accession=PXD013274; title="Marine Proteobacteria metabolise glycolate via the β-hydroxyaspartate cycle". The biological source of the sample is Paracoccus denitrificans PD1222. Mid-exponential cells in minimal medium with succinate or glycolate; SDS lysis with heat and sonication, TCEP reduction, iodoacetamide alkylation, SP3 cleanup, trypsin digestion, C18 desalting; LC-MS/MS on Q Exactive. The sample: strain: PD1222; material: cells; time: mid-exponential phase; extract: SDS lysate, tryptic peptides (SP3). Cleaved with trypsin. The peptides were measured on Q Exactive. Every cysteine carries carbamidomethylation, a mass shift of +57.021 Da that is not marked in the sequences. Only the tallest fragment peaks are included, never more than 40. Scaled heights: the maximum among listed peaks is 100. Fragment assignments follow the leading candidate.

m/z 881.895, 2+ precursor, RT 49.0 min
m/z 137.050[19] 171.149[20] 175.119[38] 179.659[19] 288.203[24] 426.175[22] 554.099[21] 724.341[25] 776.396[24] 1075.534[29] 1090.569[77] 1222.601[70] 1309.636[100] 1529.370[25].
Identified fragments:
ion	m/z
y11	1309.636
y10	1222.601
y1	175.119
y9	1075.534
y2	288.203
Best match: SDNHSFAEVTEEEIR
Est. probability: 0.90
Chemical formula: C73H111N21O30; Theoretical neutral mass: 1761.7806 Da; Matched intensity: 51%; Backbone bonds with an ion: 5 of 14; From protein: Asp/Glu racemase (Pden_4618, A1BAY7); Protein's organism: Paracoccus denitrificans; Order taken from the database: S1-H4, A7-E13